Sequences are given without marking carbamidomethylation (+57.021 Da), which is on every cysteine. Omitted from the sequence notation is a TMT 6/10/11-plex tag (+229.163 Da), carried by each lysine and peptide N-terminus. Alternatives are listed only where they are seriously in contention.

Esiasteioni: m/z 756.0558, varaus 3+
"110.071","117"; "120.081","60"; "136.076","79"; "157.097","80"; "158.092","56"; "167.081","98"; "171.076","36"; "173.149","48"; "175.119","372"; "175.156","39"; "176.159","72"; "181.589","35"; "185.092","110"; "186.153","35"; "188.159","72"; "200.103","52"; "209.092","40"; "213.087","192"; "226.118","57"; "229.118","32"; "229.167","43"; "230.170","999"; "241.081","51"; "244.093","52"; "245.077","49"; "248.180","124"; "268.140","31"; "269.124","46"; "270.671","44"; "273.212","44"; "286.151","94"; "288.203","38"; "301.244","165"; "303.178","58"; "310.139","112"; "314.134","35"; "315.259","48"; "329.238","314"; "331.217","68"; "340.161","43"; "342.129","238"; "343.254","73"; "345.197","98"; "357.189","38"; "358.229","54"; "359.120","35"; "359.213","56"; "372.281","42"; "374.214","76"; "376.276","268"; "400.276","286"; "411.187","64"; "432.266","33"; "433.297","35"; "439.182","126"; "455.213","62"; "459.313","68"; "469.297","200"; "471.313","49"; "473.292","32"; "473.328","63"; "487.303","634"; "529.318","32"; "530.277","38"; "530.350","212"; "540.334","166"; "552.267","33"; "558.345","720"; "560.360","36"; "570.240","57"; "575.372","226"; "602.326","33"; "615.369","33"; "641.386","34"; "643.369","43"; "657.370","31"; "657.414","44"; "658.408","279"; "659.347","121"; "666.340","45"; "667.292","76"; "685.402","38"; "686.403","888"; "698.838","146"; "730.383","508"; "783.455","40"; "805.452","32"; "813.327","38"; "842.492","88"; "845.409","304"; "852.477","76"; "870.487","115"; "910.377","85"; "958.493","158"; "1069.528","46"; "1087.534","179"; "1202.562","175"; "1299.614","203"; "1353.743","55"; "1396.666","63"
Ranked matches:
#1 VASAQPSPPDELDAGDLAQR (0.99)
Mods: only the fixed ones
Elemental formula: C93[13C]4H157N26[15N]O35
Error: +0.7 ppm
Bonds covered: 18 of 19
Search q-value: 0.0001
Neutral mass: 2265.146 Da
Residues the ladder does not order: D16-L17
Assigned peaks: 157.10 [int. PS-28]; 158.09 [y1-17]; 167.08 [int. PS-18]; 175.12 [y1]; 185.09 [int. PS]; 200.10 [int. AQ]; 213.09 [int. PD]; 226.12 [int. QP]; 229.12 [int. LD]; 230.17 [tag ion]; 244.09 [int. DAG]; 245.08 [int. DE]; 286.15 [y2-17]; 301.24 [a1]; 303.18 [y2]; 310.14 [int. PPD]; 329.24 [b1]; 342.13 [int. PDE]; 357.19 [y3-17]; 359.12 [int. DAGD]; 372.28 [a2]; 374.21 [y3]; 400.28 [b2]; 439.18 [int. PPDE]; 455.21 [int. PDEL]; 459.31 [a3]; 469.30 [b3-18]; 487.30 [b3]; 530.35 [a4]; 540.33 [b4-18]; 552.27 [int. PPDEL]; 558.35 [b4]; 570.24 [int. PDELD]; 602.33 [y5]; 658.41 [a5]; 659.35 [y6]; 667.29 [int. PPDELD]; 686.40 [b5]; 698.84 [y13^2+]; 730.38 [y7]; 783.46 [b6]; 842.49 [a7]; 845.41 [y8]; 852.48 [b7-18]; 870.49 [b7]; 958.49 [y9]; 1069.53 [y10-18]; 1087.53 [y10]; 1202.56 [y11]; 1299.61 [y12]; 1396.67 [y13]

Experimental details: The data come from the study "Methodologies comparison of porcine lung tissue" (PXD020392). The analysed material came from Sus scrofa domesticus. The sample: material: lung tissue; tmt mix: control and hydrogen sulfide inhalation lung samples; fraction: fraction 4. Digestion enzyme: trypsin. Measured on Orbitrap Fusion Lumos (HCD).